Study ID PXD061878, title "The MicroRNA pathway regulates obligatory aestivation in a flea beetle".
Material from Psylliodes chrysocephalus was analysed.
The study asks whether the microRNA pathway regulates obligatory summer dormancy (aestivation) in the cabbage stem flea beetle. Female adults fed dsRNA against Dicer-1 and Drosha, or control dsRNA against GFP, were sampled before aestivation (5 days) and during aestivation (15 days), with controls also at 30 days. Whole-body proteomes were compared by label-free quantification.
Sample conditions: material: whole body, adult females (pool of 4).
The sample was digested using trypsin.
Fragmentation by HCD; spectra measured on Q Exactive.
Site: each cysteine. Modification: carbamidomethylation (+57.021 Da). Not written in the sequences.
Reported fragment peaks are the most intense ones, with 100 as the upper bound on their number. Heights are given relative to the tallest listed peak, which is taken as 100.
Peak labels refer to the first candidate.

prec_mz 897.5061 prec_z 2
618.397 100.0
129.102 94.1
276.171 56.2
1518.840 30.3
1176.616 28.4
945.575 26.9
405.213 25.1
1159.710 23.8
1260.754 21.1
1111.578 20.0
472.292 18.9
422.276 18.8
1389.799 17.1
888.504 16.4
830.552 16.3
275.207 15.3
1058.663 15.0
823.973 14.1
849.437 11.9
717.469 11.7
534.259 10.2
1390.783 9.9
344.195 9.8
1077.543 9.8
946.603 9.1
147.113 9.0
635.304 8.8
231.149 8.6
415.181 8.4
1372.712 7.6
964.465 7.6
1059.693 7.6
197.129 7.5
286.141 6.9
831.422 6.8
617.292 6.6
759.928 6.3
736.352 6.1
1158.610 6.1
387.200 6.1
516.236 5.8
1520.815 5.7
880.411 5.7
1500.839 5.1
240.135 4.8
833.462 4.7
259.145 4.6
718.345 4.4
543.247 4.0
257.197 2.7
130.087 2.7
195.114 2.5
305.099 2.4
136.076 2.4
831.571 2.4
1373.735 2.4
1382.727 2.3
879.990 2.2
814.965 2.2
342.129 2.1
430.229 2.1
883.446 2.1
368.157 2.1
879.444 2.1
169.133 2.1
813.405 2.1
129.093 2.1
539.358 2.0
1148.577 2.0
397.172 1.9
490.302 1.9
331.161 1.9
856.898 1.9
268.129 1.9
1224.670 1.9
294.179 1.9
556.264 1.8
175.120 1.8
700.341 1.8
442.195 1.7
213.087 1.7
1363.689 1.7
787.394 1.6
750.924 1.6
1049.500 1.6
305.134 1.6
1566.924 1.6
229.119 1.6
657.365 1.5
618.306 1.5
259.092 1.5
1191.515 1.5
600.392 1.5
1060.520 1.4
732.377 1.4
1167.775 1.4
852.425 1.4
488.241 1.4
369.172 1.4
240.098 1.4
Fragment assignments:
- 147.113: y1 +K
- 275.207: y2 +K
- 422.276: y3 +F
- 618.397: y5 +PV
- 717.469: y6 +V
- 830.552: y7 +L
- 945.575: y8 +D
- 1058.663: y9 +I
- 1159.710: y10 +T
- 1260.754: y11 +T
- 1389.799: y12 +E
- 1518.840: y13 +E
- 759.928: y13²⁺
- 823.973: y14²⁺ +K
- 276.171: b2 +FK
- 405.213: b3 +E
- 534.259: b4 +E
- 635.304: b5 +T
- 736.352: b6 +T
- 849.437: b7 +I
- 964.465: b8 +D
- 1077.543: b9 +L
- 1176.616: b10 +V
- 129.102: y1-H2O
- 130.087: y1-NH3
- 257.197: y2-H2O
- 1500.839: y13-H2O
- 750.924: y13-H2O²⁺
- 814.965: y14-H2O²⁺
- 259.145: b2-NH3
- 387.200: b3-H2O
- 617.292: b5-H2O
- 718.345: b6-H2O
- 831.422: b7-H2O
- 1060.520: b9-NH3
- 1158.610: b10-H2O
- 888.504: precursor-H2O²⁺
- 169.133: int VP-CO
- 197.129: int VP
- 229.119: int ID
- 259.092: int EE
- 344.195: int PVF
- 472.292: int PVFK
Best hit: FKEETTIDLVPVFKK - 99%
Formula: C85H136N18O24 | Error: +0.1 ppm | Share of listed intensity explained: 79% | Cleavages seen: 13 of 14 | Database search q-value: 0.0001 | Protein: Serpin domain-containing protein (PSYICH_LOCUS5974, A0A9P0CSX8) | Species: Psylliodes chrysocephalus | Precursor neutral mass: 1792.998 Da | Order taken from the database: P11-V12